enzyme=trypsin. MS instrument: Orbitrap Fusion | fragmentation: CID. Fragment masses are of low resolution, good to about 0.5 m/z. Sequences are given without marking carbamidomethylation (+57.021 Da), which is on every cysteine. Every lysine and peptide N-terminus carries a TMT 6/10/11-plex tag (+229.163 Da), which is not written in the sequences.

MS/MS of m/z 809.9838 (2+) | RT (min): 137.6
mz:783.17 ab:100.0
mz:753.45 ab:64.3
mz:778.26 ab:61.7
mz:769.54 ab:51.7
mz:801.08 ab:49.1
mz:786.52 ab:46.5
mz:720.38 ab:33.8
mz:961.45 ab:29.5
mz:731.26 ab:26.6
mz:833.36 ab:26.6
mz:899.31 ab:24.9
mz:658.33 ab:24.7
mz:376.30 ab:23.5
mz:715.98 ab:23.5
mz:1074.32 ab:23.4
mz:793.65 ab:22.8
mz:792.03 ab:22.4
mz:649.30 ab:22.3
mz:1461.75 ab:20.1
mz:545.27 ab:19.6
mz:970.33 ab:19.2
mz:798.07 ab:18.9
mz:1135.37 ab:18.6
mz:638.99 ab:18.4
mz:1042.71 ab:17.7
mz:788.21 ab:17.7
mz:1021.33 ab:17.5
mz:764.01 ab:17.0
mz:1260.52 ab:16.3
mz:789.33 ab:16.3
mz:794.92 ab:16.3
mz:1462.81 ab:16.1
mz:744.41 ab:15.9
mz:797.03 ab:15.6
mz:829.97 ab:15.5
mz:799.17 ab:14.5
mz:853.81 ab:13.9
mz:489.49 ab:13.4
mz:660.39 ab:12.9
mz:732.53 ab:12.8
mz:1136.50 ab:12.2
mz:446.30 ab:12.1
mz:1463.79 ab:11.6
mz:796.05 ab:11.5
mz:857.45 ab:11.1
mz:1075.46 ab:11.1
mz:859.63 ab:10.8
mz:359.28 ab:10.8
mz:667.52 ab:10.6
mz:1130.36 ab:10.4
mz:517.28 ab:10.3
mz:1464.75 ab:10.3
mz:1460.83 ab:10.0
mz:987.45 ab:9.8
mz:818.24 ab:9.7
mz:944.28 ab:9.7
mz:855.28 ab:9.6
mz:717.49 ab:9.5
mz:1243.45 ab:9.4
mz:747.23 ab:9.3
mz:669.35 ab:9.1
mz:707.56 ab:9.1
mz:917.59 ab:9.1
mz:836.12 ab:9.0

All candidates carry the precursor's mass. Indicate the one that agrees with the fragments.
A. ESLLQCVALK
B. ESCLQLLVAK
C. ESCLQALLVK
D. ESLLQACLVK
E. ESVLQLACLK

Select E (ESVLQLACLK). Matched b and y ions per candidate: 7 for A, 5 for B, 5 for C, 5 for D and 17 for E.

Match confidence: high
Assignments: 359.28 -> b1 or y1-NH3, 376.30 -> y1, 446.30 -> b2, 489.49 -> y2, 517.28 -> a3, 545.27 -> b3, 649.30 -> y3, 658.33 -> b4, 720.38 -> y4, 786.52 -> b5, 801.08 -> parent-H2O^2+, 833.36 -> y5, 899.31 -> b6, 961.45 -> y6, 970.33 -> b7, 1130.36 -> b8, 1260.52 -> y9